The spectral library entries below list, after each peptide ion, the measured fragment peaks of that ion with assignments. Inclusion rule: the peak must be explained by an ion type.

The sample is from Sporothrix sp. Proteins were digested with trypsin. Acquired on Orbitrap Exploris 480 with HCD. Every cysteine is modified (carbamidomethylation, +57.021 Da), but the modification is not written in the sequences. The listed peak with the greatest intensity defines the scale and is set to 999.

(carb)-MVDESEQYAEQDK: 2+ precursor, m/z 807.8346
129.102 706 y1-H2O
130.086 248 y1-NH3
136.076 337 Y immonium
147.059 431 a1
147.113 474 y1
175.054 999 b1
244.130 337 y2-H2O
245.114 131 y2-NH3
274.122 190 b2
372.190 112 y3-H2O
373.165 182 y3-NH3
390.201 173 y3
501.229 140 y4-H2O
519.243 270 y4
590.284 305 y5
753.339 412 y6
864.376 131 y7-NH3
881.399 162 y7
1010.451 120 y8
1097.477 346 y9
1226.530 138 y10
1341.538 284 y11
1440.621 115 y12
How sure: good

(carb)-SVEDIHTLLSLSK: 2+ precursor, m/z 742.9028
129.102 838 y1-H2O
130.086 447 y1-NH3
131.046 106 b1
147.113 729 y1
173.129 152 int LS-CO
187.144 285 int TL-CO
197.129 103 int TL-H2O
201.123 286 int LS
212.103 759 b2-H2O
215.139 221 int TL
216.134 245 y2-H2O
229.119 157 int VE
230.114 316 b2
234.145 999 y2
239.115 101 int HT
245.077 115 int ED
251.151 105 int IH
344.145 309 int VED
347.230 225 y3
352.198 85 int IHT
359.157 138 b3
434.264 392 y4
440.766 142 y8-H2O++
449.772 265 y8++
465.285 115 int IHTL
474.182 329 b4
547.347 239 y5
563.827 125 y10++
619.339 160 y11-H2O++
628.348 209 y11++
660.432 253 y6
677.887 106 y12++
733.896 82 precursor-H2O++
734.396 316 precursor-NH3++
761.478 671 y7
825.373 181 b7
880.529 180 y8-H2O
898.537 882 y8
920.444 164 b8-H2O
921.444 168 b8-H2O 13C
938.462 154 b8
1011.624 208 y9
1051.547 154 b9
1120.565 196 b10-H2O
1126.652 316 y10
1237.698 97 y11-H2O
1255.693 380 y11
How sure: good

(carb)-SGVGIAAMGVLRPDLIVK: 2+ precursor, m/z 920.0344
129.102 400 y1-H2O
130.086 179 y1-NH3
143.119 63 int GI-CO
147.113 498 y1
157.098 64 int GV
170.056 140 b2-H2O
171.113 103 int GI
201.123 101 int DL-CO
214.120 67 int GVG
229.121 59 int DL
229.157 171 y2-NH3
242.152 115 int GIA
246.182 348 y2
259.140 279 a3
287.136 371 b3
344.156 999 b4
429.251 78 a5
457.238 331 b5
472.348 130 y4
528.278 281 b6
599.317 126 b7
684.440 100 y6
691.924 84 y13++
776.975 81 y15++
777.482 129 y15++ 13C
855.023 87 y17++
855.518 100 y17++ 13C
911.505 185 precursor-NH3++
953.617 115 y8
1109.709 404 y10
1155.635 115 b12
1240.749 288 y11
1311.788 389 y12
1367.715 150 b14
1382.825 680 y13
1480.794 110 b15
1495.924 61 y14
1552.926 299 y15
1593.904 120 b16
How sure: good

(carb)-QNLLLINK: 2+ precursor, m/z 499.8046
129.102 999 y1-H2O
130.086 646 y1-NH3
144.077 125 a1
147.113 915 y1
172.072 248 b1
244.130 157 y2-NH3
244.166 94 y4++
261.157 272 y2
269.089 110 b2-NH3
286.113 74 b2
341.219 95 int NLL
357.251 321 y6++
374.242 155 y3
399.198 69 b3
487.326 142 y4
600.406 99 y5
827.534 71 y7
How sure: good

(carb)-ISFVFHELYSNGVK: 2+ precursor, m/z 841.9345
120.081 999 F immonium
129.102 607 a1
130.087 162 y1-NH3
136.076 781 Y immonium
147.113 336 y1
157.097 209 b1
226.118 244 b2-H2O
229.155 181 y2-NH3
244.130 261 b2
373.186 206 b3-H2O
391.198 171 b3
504.279 99 y5
523.766 90 y9++
667.338 86 y6
780.424 136 y7
909.469 212 y8
1029.504 91 y9-NH3
1046.531 190 y9
1193.591 181 y10
1292.678 93 y11
How sure: good